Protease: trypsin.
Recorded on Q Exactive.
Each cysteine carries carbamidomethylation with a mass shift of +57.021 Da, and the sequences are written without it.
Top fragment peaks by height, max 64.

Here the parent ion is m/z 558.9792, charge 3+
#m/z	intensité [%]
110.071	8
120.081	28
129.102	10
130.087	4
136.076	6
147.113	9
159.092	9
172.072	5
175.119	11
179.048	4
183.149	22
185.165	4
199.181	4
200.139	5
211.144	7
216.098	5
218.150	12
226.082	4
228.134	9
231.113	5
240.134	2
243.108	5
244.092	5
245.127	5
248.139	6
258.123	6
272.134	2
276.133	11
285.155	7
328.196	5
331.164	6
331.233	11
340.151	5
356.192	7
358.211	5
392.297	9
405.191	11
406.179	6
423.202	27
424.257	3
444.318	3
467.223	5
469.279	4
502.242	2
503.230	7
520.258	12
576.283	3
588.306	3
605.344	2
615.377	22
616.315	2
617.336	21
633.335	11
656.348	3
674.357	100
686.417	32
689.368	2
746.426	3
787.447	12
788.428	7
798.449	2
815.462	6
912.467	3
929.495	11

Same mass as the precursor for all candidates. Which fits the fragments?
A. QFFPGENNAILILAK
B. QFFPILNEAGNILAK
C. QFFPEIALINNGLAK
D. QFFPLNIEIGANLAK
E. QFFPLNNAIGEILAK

QFFPILNEAGNILAK (B). Matched ions (b and y): 7 for A, 13 for B, 6 for C, 9 for D and 8 for E.

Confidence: firm
Annotation:
120.081 Imm-F
129.102 y1-H2O
130.087 y1-NH3
147.113 y1
172.072 internal-GN
183.149 internal-PI-CO
200.139 y2-H2O
211.144 internal-PI
216.098 internal-NE-CO
218.150 y2
226.082 internal-NE-H2O
228.134 internal-LN
243.108 internal-AGN
244.092 internal-NE
245.127 internal-FP
248.139 a2
258.123 b2-H2O
276.133 b2
285.155 internal-GNI
331.233 y3
356.192 internal-AGNI
358.211 internal-FPI
405.191 b3-H2O
406.179 b3-NH3
423.202 b3
444.318 y4
502.242 b4-H2O
503.230 b4-NH3
520.258 b4
605.344 a5
615.377 y6
616.315 b5-NH3
633.335 b5
686.417 y7
746.426 b6
815.462 y8
912.467 y9-NH3
929.495 y9